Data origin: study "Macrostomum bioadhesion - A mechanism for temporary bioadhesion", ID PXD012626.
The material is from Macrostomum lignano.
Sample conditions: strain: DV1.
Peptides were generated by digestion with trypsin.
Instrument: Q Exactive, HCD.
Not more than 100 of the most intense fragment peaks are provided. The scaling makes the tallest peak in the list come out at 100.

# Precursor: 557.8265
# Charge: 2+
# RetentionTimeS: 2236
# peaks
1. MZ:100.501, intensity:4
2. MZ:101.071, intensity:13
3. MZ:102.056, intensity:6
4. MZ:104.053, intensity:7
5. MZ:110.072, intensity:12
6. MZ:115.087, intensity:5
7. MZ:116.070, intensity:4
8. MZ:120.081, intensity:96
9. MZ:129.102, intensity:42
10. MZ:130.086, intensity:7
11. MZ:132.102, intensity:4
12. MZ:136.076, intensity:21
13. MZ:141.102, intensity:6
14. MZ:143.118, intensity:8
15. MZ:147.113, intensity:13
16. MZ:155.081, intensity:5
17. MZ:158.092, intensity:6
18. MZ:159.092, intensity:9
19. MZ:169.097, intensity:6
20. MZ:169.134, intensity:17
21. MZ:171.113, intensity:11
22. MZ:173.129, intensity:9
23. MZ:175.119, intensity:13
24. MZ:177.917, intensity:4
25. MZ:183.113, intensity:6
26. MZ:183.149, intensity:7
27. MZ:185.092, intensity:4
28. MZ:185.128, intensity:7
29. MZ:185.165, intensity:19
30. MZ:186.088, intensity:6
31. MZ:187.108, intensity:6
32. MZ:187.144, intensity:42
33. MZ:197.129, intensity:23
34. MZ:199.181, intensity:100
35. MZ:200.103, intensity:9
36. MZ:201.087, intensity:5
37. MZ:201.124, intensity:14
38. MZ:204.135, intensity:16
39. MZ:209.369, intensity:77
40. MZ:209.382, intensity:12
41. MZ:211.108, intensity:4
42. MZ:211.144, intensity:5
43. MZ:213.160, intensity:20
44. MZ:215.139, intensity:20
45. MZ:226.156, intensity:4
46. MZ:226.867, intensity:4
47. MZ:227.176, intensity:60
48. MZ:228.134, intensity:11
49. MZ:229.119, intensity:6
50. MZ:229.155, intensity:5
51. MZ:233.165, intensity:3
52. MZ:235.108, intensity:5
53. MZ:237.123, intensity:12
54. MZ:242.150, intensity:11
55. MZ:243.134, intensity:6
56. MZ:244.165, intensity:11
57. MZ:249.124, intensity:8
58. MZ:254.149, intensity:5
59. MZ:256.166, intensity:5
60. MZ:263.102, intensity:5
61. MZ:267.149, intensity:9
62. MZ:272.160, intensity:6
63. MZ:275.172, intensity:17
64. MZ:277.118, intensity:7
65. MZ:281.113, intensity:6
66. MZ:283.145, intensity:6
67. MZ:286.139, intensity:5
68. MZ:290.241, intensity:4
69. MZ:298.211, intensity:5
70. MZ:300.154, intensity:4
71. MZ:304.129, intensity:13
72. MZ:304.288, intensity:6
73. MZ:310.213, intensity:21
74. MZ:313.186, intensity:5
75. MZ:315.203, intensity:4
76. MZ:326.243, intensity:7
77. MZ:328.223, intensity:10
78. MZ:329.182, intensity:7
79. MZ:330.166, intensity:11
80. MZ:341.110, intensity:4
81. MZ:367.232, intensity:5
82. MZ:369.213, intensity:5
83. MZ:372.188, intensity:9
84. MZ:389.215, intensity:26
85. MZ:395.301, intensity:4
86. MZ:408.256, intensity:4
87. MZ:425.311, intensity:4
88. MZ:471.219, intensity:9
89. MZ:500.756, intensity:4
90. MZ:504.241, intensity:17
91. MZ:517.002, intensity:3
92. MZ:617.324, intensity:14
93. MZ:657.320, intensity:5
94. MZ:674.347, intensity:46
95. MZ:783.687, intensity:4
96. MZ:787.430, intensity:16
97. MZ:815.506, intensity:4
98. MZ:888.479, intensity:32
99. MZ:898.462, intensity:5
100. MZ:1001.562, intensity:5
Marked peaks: y1 (147.113); y2 (204.135); y3 (275.172); y4 (389.215); y5 (504.241); y6 (617.324); y7 (674.347); y8 (787.430); y9 (888.479); y10 (1001.562); b2 (227.176); b3 (328.223); y1-H2O (129.102); y1-NH3 (130.086); y2-NH3 (187.108); y4-NH3 (372.188); y7-NH3 (657.320); b3-H2O (310.213); a2 (199.181); TLG-H2O internal (254.149); TLG internal (272.160); GLD internal (286.139)
Rank 1: ILTLGLDNAGK
Match confidence: confident
Mods: none | Formula: C49H87N13O16 | Calculated monoisotopic mass: 1113.6394 Da | Matched intensity: 38% | Cleavages seen: 10 of 10 | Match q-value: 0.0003 | Order not fixed by the main ion series: none